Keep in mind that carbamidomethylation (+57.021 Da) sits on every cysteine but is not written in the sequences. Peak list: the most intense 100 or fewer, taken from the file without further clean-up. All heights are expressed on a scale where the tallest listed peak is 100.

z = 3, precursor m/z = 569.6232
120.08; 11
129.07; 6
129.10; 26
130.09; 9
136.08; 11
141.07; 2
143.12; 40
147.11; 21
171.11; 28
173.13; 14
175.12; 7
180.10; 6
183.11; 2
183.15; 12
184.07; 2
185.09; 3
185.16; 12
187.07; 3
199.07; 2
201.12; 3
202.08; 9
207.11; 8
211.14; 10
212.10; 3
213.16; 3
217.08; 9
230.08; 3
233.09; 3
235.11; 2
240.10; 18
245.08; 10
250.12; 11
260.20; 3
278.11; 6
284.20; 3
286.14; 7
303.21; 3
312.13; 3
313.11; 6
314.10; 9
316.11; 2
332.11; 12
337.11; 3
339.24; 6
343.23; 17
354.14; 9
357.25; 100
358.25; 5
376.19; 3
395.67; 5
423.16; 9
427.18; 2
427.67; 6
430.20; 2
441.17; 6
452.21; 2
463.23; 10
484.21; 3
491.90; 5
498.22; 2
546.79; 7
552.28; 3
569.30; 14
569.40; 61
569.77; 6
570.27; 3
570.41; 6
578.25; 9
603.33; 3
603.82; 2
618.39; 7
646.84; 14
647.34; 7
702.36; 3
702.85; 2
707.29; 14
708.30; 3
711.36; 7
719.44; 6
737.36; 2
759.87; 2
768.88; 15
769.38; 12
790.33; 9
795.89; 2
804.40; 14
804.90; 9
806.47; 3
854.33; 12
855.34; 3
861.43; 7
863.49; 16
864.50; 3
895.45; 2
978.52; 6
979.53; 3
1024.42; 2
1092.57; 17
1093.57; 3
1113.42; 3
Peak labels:
ion	m/z
y1	147.11
y2	303.21
y5	618.39
y6	719.44
y7	806.47
y8	863.49
y9	978.52
y10	1092.57
y10^2+	546.79
y11^2+	603.33
y12^2+	646.84
y13^2+	711.36
y14^2+	768.88
y15^2+	804.40
b2	171.11
b3	286.14
y1-H2O	129.10
y1-NH3	130.09
y13-H2O^2+	702.36
y14-H2O^2+	759.87
y15-NH3^2+	795.89
a2	143.12
internal DES-H2O	314.10
internal ADE	316.11
internal DES	332.11
internal SIND	430.20
y11^2+ isotope	603.82
y12^2+ isotope	647.34
y13-H2O^2+ isotope	702.85
y14^2+ isotope	769.38
y15^2+ isotope	804.90
y8 isotope	864.50
y9 isotope	979.53
y10 isotope	1093.57
Peptide: VADESINDGSTTTIRK [99%]
Modified residues: none; Molecular formula: C69H119N21O29; Calculated mass: 1705.8483 Da; Mass error: -0.3 ppm; Backbone bonds with an ion: 13 of 15; Source protein: Caffeoyl-CoA O-methyltransferase (TRIADDRAFT_33765, B3SD93); Position in protein: 174-189; Neutral mass: 1705.848 Da; Order taken from the database: T12-I14

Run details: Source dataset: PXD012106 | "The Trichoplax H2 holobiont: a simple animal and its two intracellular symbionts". Sample organism: Trichoplax sp. H2. Sample details: material: whole animals. Digest: trypsin. Instrument: Q Exactive (fragmentation by HCD).